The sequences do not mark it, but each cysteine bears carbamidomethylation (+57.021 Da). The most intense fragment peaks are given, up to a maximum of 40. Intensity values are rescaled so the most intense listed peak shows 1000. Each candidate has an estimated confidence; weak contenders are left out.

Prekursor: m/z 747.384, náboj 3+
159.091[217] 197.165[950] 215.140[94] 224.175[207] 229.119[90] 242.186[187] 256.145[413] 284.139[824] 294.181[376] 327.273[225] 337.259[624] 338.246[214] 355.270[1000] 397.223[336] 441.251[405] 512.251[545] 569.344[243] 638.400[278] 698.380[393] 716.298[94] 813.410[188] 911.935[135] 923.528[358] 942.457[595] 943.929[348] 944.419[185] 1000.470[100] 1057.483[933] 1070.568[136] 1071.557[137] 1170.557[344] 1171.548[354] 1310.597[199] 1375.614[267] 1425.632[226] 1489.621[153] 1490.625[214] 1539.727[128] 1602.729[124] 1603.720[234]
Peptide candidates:
- KLLPWLDGM(ox)LDEDEKFFK [99%]
Theoretical neutral mass: 2239.1235 Da
Explained intensity: 73%
Bonds covered: 12 of 17
Neutral mass: 2239.130 Da
Stretches of unproven order: K1-L2, P4-W5, L6-G8, F17-K18
Annotated peaks:
- 294.181: y2 +FK
- 441.251: y3 +F
- 569.344: y4 +K
- 698.380: y5 +E
- 813.410: y6 +D
- 942.457: y7 +E
- 1057.483: y8 +D
- 1170.557: y9 +L
- 1602.729: y13
- 242.186: b2 +KL
- 355.270: b3 +L
- 638.400: b5 +PW
- 923.528: b8 +LDG
- 1070.568: b9 +M(ox)
- 224.175: b2-H2O
- 337.259: b3-H2O
- 338.246: b3-NH3
- 327.273: a3
- 229.119: int(LD)
- 256.145: int(PW-CO)
- 284.139: int(PW)
- 397.223: int(LPW)
- 512.251: int(PWLD)
- 159.091: Imm-W
- 1603.720: y13 iso1

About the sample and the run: Sample source (organism): Sordaria macrospora. Experimental condition: strain: R19027 (wild type); genotype: wild type; genome: PRJNA391581; material: mycelium; time: 7 days; medium: BMM liquid medium; method: trypsin digestion, pH 8. Digestion protease: trypsin.